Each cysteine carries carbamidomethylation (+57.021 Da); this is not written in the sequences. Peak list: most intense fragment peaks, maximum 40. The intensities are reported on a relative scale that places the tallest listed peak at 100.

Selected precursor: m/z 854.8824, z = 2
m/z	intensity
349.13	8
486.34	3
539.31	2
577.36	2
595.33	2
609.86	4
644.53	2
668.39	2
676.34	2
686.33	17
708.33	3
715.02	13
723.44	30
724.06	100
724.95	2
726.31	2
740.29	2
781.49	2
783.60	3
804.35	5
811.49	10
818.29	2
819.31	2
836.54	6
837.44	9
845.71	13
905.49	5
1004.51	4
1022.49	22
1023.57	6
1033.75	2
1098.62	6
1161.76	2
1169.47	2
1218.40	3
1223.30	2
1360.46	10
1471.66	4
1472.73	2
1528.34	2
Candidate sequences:
  FDPMGQQTCSAHPAR(+6.02) - firm, 99%
Calculated monoisotopic mass: 1707.7553 Da; Precursor mass error: -2.9 ppm; Backbone bonds with an ion: 6 of 14; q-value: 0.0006; Residues the ladder does not order: F1-D2, P3-M4, G5-Q6, Q7-C9, S10-A11, P13-R15
Peak labels: 349.13 y3, 486.34 y4, 539.31 y5-H2O, 609.86 y11++, 644.53 y6, 676.34 b6, 715.02 y13-H2O++, 724.06 y13++, 845.71 parent-H2O++, 1033.75 y9, 1218.40 y11, 1360.46 b12

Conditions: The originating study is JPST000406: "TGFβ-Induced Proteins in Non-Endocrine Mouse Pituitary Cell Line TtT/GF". Sample from Mus musculus. Conditions of this sample: strain: TtT/GF; material: cultured cells; silac mix: vehicle (light) and TGFβ (heavy); fraction: fraction 15. Protease for the digest: trypsin. What were the spectra measured on? LTQ Orbitrap. Fragment tolerance: 0.5 m/z.